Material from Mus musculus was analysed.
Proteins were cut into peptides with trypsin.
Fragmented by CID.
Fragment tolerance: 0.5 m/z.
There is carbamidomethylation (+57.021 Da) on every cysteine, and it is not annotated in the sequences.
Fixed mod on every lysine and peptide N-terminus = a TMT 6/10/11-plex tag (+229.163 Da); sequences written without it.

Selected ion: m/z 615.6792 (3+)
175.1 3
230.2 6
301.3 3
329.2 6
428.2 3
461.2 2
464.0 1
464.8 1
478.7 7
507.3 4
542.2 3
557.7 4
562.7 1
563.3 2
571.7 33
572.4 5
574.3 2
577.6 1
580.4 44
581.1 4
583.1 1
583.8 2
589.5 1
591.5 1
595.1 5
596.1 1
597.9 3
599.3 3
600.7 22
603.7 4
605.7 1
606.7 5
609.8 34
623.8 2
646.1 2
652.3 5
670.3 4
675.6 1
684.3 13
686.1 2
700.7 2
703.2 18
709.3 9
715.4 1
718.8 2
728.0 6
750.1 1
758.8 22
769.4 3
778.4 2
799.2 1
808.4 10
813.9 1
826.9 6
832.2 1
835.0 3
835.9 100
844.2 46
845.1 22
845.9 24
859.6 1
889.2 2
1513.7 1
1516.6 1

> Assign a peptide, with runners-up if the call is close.
VVNGKGEGPASTDR
How sure: 0.99

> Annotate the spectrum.
mz,ion
175.1,y1
703.2,y7
889.2,y9
652.3,y11++
709.3,y12++
758.8,y13++
329.2,b1
428.2,b2
542.2,b3
599.3,b4
478.7,b5++
507.3,b6++
571.7,b7++
600.7,b8++
684.3,b10++
728.0,b11++
835.9,b13++
718.8,b11-H2O++
769.4,b12-H2O++
826.9,b13-H2O++
301.3,a1
609.8,prec-H2O+++